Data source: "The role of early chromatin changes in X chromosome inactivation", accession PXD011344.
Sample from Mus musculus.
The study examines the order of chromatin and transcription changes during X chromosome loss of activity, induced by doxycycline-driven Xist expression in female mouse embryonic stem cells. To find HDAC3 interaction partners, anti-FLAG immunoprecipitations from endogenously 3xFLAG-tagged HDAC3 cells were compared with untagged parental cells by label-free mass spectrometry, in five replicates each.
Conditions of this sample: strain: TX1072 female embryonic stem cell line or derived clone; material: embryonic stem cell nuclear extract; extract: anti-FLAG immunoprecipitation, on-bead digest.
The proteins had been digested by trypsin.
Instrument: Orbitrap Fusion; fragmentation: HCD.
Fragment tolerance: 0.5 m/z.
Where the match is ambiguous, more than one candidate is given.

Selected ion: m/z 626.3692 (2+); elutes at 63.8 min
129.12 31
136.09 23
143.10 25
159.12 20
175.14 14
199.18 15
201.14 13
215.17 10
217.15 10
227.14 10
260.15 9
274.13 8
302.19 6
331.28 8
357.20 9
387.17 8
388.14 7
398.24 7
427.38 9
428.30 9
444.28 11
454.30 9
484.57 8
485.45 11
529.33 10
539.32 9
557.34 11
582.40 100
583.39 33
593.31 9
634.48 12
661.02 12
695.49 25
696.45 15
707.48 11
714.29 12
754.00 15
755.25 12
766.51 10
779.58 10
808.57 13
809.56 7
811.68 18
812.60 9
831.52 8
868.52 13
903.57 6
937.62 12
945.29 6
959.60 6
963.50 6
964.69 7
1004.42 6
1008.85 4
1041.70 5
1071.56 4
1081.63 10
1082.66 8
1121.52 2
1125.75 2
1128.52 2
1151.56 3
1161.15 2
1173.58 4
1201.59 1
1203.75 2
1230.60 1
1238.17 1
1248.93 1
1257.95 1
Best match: GLGSELLPPQLK
Estimated confidence: confident, 99%
Modifications: none; Precursor mass error: +0.3 ppm; Intensity explained: 44%; Cleavages seen: 7 of 11; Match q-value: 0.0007; Protein: Dystonin (Dst, Q91ZU6); Position in protein: 3194-3205; Species: Mus musculus; Residues whose order the peaks leave open: G1-L2, G3-S4, P9-Q10, L11-K12
Annotation: 129.12 is y1-18, 143.10 is a2, 260.15 is y2, 444.28 is b5, 485.45 is y4, 529.33 is a6, 539.32 is b6-18, 557.34 is b6, 582.40 is y5, 583.39 is y5 13C, 695.49 is y6, 696.45 is y6 13C, 808.57 is y7, 809.56 is y7 13C, 937.62 is y8, 1081.63 is y10, 1082.66 is y10 13C